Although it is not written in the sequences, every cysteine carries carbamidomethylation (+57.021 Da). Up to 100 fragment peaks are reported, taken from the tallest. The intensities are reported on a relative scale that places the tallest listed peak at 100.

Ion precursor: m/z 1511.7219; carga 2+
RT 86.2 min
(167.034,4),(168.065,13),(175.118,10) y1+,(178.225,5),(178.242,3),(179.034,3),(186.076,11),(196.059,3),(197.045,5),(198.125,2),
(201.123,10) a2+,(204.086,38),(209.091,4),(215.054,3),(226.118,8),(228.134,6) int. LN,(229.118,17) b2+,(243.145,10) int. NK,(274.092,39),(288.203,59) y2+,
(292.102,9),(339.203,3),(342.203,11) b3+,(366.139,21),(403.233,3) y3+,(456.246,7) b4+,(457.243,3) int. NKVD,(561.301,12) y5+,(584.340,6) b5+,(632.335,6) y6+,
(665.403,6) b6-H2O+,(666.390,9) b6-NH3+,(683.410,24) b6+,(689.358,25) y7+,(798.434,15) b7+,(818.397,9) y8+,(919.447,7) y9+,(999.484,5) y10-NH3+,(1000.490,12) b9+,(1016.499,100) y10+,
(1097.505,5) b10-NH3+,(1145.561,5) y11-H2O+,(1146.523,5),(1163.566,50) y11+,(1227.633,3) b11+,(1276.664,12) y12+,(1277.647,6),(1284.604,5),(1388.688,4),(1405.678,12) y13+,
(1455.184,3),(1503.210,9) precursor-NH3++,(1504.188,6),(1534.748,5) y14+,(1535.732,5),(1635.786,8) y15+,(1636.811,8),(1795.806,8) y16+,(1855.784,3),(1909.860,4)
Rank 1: DLLNKVDSDNLCTEEIFPTEGAGTDLR, 99%
Calculated monoisotopic mass: 3021.4237 Da
Backbone bonds with an ion: 22 of 26
Protein match: NADH-ubiquinone oxidoreductase 75 kDa subunit, mitochondrial (Ndufs1, Q91VD9)
Protein positions: 356-382

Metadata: Taxonomy: Mus musculus. Experimental condition: strain: C57; material: sensorimotor cortex homogenate; treatment: alpha-synuclein preformed fibrils; time: 3 months post-injection; extract: phosphopeptide enrichment (PolyMAC). Protease used: trypsin. Tandem mass spectra were obtained on Orbitrap Fusion Lumos by means of HCD fragmentation.